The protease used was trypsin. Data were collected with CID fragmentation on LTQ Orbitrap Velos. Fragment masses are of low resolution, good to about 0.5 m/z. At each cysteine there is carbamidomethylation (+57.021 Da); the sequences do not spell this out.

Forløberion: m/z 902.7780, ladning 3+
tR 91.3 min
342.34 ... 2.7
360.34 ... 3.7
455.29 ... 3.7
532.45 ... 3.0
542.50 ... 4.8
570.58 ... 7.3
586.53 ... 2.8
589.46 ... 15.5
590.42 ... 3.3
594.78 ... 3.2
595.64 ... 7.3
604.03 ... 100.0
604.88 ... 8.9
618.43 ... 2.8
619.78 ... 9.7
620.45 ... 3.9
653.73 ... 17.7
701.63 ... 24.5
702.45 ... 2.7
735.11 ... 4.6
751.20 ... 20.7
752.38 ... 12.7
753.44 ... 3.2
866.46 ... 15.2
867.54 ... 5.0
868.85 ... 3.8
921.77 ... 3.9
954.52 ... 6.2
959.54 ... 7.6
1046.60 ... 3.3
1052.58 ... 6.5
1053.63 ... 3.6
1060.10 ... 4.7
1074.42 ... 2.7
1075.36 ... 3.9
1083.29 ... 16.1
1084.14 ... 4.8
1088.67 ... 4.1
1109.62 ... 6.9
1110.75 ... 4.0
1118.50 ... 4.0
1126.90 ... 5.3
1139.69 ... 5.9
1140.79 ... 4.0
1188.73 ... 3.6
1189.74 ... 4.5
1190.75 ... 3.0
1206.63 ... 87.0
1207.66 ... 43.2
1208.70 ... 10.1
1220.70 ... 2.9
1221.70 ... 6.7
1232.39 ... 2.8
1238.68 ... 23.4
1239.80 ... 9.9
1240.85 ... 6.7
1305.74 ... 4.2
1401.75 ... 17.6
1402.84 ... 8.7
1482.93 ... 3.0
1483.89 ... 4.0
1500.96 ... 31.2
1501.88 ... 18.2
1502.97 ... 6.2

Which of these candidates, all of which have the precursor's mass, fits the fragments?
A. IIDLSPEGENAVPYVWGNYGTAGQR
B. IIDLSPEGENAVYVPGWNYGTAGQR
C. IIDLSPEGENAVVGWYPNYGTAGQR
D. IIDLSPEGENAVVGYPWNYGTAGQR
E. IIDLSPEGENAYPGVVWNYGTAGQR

IIDLSPEGENAVYVPGWNYGTAGQR, option B. b and y ions matched in the spectrum: 18 for A, 23 for B, 15 for C, 16 for D and 15 for E.

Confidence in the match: 99%
Interpreted peaks:
ion	m/z
y_3+	360.34
b_4+	455.29
y_5+	532.45
b_5+	542.50
y_6+	589.46
y_6+ 13C	590.42
y_11++	604.03
b_12++	619.78
y_12++	653.73
b_13++	701.63
y_13++	735.11
b_14++	751.20
y_8+	866.46
y_8+ 13C	867.54
b_9+	954.52
y_9+	1052.58
y_9+ 13C	1053.63
y_20++	1083.29
y_10+	1109.62
y_10+ 13C	1110.75
b_11+	1139.69
b_11+ 13C	1140.79
y_11+	1206.63
y_11+ 13C	1207.66
b_12-H2O+	1220.70
b_12-NH3+	1221.70
b_12+	1238.68
b_12+ 13C	1239.80
y_12+	1305.74
b_13+	1401.75
b_13+ 13C	1402.84
b_14+	1500.96
b_14+ 13C	1501.88